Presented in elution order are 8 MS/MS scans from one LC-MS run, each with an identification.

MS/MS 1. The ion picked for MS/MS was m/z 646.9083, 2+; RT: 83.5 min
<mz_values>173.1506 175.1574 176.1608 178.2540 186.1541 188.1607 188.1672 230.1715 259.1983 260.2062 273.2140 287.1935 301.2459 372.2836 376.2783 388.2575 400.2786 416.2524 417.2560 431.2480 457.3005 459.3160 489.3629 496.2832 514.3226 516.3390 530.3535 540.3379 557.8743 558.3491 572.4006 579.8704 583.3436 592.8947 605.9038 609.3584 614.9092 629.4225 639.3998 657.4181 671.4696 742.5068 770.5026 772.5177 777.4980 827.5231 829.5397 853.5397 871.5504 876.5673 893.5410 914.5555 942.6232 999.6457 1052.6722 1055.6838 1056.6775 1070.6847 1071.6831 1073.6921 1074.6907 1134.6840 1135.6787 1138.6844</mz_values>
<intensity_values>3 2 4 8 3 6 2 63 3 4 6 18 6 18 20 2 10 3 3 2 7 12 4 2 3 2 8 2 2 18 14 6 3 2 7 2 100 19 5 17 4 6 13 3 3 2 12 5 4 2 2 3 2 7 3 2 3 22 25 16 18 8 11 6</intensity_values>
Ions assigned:
376.2783  y1
893.5410  y6
287.1935  b1
400.2786  b2
457.3005  b3
558.3491  b4
657.4181  b5
770.5026  b6
459.3160  y2-CH4SO
572.4006  y3-CH4SO
671.4696  y4-CH4SO
772.5177  y5-CH4SO
829.5397  y6-CH4SO
942.6232  y7-CH4SO
540.3379  b4-H2O
853.5397  b7-CH4SO
259.1983  a1
372.2836  a2
530.3535  a4
629.4225  a5
742.5068  a6
614.9092  precursor-CH4SO(2+)
230.1715  whole tag
Rank 1: [+229.1629]-GIGTVLM[+15.9949]K[+229.1629] - confident, 99%
Explained intensity: 62%

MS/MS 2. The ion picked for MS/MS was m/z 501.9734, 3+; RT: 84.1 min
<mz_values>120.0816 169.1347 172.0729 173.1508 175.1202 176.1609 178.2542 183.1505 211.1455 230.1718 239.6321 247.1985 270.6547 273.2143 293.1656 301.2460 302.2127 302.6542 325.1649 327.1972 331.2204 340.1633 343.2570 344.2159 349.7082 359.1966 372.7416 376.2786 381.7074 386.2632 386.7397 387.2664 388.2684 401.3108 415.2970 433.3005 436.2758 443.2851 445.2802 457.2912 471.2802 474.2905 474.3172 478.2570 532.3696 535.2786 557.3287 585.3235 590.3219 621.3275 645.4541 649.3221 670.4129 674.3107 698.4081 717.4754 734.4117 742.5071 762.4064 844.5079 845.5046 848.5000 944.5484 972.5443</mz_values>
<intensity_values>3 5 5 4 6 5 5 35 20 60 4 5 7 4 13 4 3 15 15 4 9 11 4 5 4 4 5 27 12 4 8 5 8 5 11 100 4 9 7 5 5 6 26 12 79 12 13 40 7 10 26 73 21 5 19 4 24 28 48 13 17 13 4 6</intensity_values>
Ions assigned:
376.2786  y1
433.3005  y2
532.3696  y3
645.4541  y4
742.5071  y5
331.2204  b1
478.2570  b2
535.2786  b3
649.3221  b4
762.4064  b5
972.5443  b7
471.2802  b3-CH4SO
585.3235  b4-CH4SO
698.4081  b5-CH4SO
621.3275  a4
734.4117  a5
944.5484  a7
172.0729  int GN
183.1505  int LP-CO
211.1455  int LP
230.1718  whole tag
Rank 1: [+229.1629]-TM[+15.9949]GNLPLVGK[+229.1629] - confident, 99%
Explained intensity: 65%

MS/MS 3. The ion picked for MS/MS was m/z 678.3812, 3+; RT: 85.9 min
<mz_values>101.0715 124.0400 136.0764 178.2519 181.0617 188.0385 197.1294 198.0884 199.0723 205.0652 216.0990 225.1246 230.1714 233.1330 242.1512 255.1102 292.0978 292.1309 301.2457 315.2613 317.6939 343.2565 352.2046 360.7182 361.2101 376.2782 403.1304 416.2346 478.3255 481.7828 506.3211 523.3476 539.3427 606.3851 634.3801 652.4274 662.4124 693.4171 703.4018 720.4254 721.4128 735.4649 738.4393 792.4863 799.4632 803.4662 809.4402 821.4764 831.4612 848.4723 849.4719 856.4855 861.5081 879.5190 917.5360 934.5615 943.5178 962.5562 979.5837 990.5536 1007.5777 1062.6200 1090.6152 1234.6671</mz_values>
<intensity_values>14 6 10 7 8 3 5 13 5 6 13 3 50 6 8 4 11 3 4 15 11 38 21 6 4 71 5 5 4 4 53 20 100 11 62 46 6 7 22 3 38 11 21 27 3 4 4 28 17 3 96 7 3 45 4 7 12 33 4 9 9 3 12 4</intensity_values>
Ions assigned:
376.2782  y1
539.3427  y2
652.4274  y3
799.4632  y4
856.4855  y5
943.5178  y6
343.2565  b1
506.3211  b2
634.3801  b3
721.4128  b4
849.4719  b5
962.5562  b6
1090.6152  b7
1234.6671  b9
735.4649  y4-CH4SO
792.4863  y5-CH4SO
879.5190  y6-CH4SO
1007.5777  y7-CH4SO
703.4018  b4-H2O
831.4612  b5-H2O
315.2613  a1
478.3255  a2
606.3851  a3
693.4171  a4
821.4764  a5
934.5615  a6
1062.6200  a7
198.0884  int QS-H2O
205.0652  int GM[+15.9949]
216.0990  int QS
242.1512  int QL
292.0978  int SGM[+15.9949]
292.1309  int YQ
101.0715  imm. Q
136.0764  imm. Y
230.1714  whole tag
Rank 1: [+229.1629]-IYQSQLQSGM[+15.9949]LYK[+229.1629] - confident, 99%
Explained intensity: 83%

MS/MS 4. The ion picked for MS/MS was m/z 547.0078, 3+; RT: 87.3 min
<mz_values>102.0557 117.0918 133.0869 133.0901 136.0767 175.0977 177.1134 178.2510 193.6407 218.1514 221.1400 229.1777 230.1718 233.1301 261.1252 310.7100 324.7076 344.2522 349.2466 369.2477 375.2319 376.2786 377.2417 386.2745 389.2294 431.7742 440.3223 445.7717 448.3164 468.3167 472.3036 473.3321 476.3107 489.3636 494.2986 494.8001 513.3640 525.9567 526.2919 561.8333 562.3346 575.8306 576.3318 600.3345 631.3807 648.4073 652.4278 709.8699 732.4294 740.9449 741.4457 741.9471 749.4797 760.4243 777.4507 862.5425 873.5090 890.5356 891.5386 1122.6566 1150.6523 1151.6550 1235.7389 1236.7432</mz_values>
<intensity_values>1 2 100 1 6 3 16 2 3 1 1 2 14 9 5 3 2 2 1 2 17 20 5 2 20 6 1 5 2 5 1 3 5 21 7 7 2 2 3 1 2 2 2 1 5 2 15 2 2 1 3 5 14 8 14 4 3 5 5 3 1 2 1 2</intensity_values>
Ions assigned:
376.2786  y1
489.3636  y2
652.4278  y3
749.4797  y4
386.2745  b1
193.6407  b1(2+)
648.4073  b3
324.7076  b3(2+)
777.4507  b4
389.2294  b4(2+)
890.5356  b5
445.7717  b5(2+)
494.2986  b6(2+)
1150.6523  b7
575.8306  b7(2+)
1235.7389  y8-H2O
468.3167  b2-NH3
631.3807  b3-NH3
760.4243  b4-NH3
873.5090  b5-NH3
862.5425  a5
1122.6566  a7
102.0557  imm. E
136.0767  imm. Y
230.1718  whole tag
494.8001  b6(2+)+i
576.3318  b7(2+)+i
891.5386  b5+i
1151.6550  b7+i
Rank 1: [+229.1629]-RVYELPYLK[+229.1629] - confident, 99%
Explained intensity: 48%

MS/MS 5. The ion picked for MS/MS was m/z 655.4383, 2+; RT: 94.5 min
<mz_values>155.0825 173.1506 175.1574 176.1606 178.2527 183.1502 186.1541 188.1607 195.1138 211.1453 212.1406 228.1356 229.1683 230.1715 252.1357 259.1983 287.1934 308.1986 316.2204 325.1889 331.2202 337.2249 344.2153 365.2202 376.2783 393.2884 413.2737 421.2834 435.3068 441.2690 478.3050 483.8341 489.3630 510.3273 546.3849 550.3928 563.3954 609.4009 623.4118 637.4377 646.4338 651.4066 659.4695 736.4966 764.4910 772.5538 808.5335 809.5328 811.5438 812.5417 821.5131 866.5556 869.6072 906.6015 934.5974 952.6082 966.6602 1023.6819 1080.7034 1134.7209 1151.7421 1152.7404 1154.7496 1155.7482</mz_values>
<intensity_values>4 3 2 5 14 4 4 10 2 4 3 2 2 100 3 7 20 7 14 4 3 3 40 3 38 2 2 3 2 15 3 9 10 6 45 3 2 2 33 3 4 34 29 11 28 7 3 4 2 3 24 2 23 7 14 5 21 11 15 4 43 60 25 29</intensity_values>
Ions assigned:
376.2783  y1
489.3630  y2
546.3849  y3
659.4695  y4
772.5538  y5
869.6072  y6
435.3068  y6(2+)
966.6602  y7
483.8341  y7(2+)
1023.6819  y8
287.1934  b1
344.2153  b2
441.2690  b3
651.4066  b5
764.4910  b6
821.5131  b7
934.5974  b8
259.1983  a1
316.2204  a2
413.2737  a3
623.4118  a5
736.4966  a6
906.6015  a8
646.4338  precursor-H2O(2+)
155.0825  int GP
183.1502  int PL-CO
195.1138  int PP
211.1453  int PL
252.1357  int GPP
308.1986  int PPL
365.2202  int GPPL
421.2834  int PPLL
478.3050  int PPLLG
230.1715  whole tag
Rank 1: [+229.1629]-GGPPLLGLK[+229.1629] - confident, 99%
Explained intensity: 68%

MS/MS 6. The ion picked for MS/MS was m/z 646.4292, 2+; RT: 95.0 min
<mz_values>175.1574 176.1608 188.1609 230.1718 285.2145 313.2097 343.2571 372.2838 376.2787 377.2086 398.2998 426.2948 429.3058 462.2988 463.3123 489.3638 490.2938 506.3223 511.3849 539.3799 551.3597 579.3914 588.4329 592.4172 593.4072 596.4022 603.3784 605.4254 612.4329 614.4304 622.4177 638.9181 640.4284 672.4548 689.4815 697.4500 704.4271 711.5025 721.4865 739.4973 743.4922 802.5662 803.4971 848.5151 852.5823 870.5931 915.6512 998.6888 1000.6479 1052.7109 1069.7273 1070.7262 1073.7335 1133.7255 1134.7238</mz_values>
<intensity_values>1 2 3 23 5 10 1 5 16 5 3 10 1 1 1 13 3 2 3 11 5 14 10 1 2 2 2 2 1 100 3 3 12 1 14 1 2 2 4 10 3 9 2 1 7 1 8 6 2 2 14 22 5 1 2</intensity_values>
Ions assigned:
376.2787  y1
489.3638  y2
588.4329  y3
689.4815  y4
802.5662  y5
915.6512  y6
377.2086  b1
490.2938  b2
603.3784  b3
704.4271  b4
803.4971  b5
672.4548  y4-NH3
426.2948  b2-CH4SO
539.3799  b3-CH4SO
640.4284  b4-CH4SO
739.4973  b5-CH4SO
852.5823  b6-CH4SO
462.2988  a2
614.4304  precursor-CH4SO(2+)
230.1718  whole tag
Rank 1: [+229.1629]-M[+15.9949]LLTVIK[+229.1629] - confident, 99%
Explained intensity: 65%

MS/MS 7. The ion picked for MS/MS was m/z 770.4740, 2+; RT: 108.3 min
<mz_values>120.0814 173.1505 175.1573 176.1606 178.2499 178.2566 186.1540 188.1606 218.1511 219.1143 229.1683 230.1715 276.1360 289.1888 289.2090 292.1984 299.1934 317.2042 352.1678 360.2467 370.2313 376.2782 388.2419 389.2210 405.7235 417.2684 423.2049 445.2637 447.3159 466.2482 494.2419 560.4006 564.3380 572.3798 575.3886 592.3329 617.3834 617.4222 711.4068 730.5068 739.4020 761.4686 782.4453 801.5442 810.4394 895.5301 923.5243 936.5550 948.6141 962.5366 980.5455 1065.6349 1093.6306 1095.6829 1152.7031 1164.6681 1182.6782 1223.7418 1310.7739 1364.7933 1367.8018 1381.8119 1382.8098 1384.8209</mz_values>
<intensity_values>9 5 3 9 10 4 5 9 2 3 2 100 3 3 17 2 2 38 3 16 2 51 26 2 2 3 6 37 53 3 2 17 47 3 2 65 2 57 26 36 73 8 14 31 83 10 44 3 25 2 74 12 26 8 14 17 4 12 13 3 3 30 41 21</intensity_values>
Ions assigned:
376.2782  y1
447.3159  y2
560.4006  y3
617.4222  y4
730.5068  y5
801.5442  y6
948.6141  y7
1095.6829  y8
1152.7031  y9
1223.7418  y10
317.2042  b1
388.2419  b2
445.2637  b3
592.3329  b4
739.4020  b5
810.4394  b6
923.5243  b7
980.5455  b8
1093.6306  b9
1164.6681  b10
370.2313  b2-H2O
962.5366  b8-H2O
289.2090  a1
360.2467  a2
417.2684  a3
564.3380  a4
711.4068  a5
782.4453  a6
895.5301  a7
1065.6349  a9
761.4686  precursor-H2O(2+)
219.1143  int FA
276.1360  int AGF
352.1678  int GFF
389.2210  int FALG
423.2049  int AGFF
120.0814  imm. F
230.1715  whole tag
Rank 1: [+229.1629]-SAGFFALGIAK[+229.1629] - confident, 99%
Explained intensity: 85%

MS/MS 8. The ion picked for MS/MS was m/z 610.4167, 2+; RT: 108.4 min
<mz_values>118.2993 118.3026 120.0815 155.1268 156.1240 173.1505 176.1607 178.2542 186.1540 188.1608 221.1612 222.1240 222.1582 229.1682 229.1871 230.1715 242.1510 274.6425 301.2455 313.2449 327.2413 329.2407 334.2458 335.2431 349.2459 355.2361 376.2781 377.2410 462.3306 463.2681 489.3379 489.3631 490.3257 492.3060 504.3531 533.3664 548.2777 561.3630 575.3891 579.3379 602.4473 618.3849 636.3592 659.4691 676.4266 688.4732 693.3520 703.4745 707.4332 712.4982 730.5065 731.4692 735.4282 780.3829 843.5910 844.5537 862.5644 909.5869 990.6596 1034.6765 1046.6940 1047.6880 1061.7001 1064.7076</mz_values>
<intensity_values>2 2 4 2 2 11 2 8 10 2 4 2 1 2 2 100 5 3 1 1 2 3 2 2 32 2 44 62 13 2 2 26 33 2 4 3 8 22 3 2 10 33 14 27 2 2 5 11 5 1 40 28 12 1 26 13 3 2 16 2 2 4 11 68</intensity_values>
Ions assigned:
376.2781  y1
489.3631  y2
602.4473  y3
659.4691  y4
730.5065  y5
843.5910  y6
377.2410  b1
490.3257  b2
561.3630  b3
618.3849  b4
731.4692  b5
844.5537  b6
349.2459  a1
462.3306  a2
533.3664  a3
703.4745  a5
242.1510  int IAG
355.2361  int IAGL
120.0815  imm. F
230.1715  whole tag
Rank 1: [+229.1629]-FIAGLLK[+229.1629] - confident, 99%
Explained intensity: 69%

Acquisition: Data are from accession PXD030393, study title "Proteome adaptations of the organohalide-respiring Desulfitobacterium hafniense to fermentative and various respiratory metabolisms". The biological source of the sample is Desulfitobacterium hafniense DCB-2. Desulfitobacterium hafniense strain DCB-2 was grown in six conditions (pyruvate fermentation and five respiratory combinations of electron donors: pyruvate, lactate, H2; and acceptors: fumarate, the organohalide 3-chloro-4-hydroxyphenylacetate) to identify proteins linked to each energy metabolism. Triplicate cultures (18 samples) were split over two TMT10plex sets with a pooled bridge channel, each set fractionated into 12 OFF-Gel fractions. Experimental condition: strain: DCB-2; material: cells; extract: OFF-Gel peptide fraction; fraction: 12. Proteins were proteolysed with trypsin. Spectra were recorded on Orbitrap Fusion Lumos using HCD fragmentation.